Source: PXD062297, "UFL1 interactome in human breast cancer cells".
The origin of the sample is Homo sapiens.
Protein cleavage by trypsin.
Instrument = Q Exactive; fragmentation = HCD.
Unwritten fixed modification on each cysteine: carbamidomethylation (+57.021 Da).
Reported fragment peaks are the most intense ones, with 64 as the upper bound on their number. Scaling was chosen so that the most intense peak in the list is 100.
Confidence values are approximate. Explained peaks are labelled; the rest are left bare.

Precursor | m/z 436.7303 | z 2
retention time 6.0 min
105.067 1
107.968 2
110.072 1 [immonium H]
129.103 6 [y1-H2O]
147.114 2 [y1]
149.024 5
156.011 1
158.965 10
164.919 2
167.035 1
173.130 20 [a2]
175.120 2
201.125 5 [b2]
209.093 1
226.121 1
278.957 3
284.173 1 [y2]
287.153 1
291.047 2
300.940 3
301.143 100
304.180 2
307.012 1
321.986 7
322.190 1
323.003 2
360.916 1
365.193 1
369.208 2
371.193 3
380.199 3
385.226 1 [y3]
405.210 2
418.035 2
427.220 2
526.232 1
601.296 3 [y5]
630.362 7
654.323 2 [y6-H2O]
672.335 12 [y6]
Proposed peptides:
#1 SIASETHK (moderate, 80%)